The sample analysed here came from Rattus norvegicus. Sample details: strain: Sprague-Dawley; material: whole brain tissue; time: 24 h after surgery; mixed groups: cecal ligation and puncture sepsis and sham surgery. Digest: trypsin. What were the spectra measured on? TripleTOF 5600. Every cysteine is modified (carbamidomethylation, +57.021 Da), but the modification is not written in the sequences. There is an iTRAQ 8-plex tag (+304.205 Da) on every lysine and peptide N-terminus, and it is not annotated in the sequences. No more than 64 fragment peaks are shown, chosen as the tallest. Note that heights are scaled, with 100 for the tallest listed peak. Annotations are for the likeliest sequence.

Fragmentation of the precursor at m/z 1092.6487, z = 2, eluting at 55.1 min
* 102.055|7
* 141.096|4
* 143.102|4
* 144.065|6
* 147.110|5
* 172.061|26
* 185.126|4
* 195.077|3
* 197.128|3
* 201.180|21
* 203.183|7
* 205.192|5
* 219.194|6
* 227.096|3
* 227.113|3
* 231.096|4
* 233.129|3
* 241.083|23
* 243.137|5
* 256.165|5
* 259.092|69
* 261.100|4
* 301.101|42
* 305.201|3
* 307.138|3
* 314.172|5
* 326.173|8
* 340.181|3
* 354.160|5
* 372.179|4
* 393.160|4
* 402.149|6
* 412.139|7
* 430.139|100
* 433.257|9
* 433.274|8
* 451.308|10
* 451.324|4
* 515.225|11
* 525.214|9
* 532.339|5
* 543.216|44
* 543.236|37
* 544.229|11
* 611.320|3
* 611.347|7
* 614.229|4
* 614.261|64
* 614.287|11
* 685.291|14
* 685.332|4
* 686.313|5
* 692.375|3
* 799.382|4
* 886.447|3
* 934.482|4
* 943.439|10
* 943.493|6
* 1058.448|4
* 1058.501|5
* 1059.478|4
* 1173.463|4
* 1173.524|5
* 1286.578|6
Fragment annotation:
451.32 y1
433.27 b1
532.34 b2
692.38 b3
934.48 b5
102.06 imm(E)
Candidates, best first:
1) QVCEIIESPLFLK (fairly confident)
Formula: C86[13C]14H166N22[15N]2O27S
Calculated mass: 2183.2485 Da
Mass error: +15.7 ppm
Share of listed intensity explained: 4%
Precursor neutral mass: 2183.283 Da